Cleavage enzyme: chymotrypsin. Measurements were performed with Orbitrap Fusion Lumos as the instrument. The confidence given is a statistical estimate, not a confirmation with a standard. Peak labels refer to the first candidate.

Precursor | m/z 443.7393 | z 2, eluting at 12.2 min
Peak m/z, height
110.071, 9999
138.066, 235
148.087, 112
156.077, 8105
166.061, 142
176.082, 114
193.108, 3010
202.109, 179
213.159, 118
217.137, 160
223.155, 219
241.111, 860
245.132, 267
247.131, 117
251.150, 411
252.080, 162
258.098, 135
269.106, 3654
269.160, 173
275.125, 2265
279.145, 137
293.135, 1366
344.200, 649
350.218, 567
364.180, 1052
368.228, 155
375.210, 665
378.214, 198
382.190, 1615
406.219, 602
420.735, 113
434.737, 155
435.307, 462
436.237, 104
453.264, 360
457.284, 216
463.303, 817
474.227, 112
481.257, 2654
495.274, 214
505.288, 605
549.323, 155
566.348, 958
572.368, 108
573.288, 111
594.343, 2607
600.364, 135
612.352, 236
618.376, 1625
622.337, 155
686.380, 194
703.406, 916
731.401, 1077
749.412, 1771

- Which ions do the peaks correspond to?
  y1 = 156.08, y2 = 293.14, y3 = 406.22, y4 = 505.29, y5 = 618.38, y6 = 749.41, y6++ = 375.21, b2 = 269.11, b3 = 382.19, b4 = 481.26, b5 = 594.34, b6 = 731.40, y1-H2O = 138.07, y2-H2O = 275.13, b3-H2O = 364.18, a2 = 241.11, a4 = 453.26, a5 = 566.35, a6 = 703.41, p-H2O++ = 434.74, internal IV = 213.16, internal MI-CO = 217.14, internal IH-CO = 223.16, internal MI = 245.13, internal IH = 251.15, internal MIV = 344.20, internal VIH = 350.22, internal MIVI = 457.28, internal IVIH = 463.30, imm(H) = 110.07

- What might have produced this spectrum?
    HMIVIHH (confidence 99%)

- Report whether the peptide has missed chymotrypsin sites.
  No site was missed.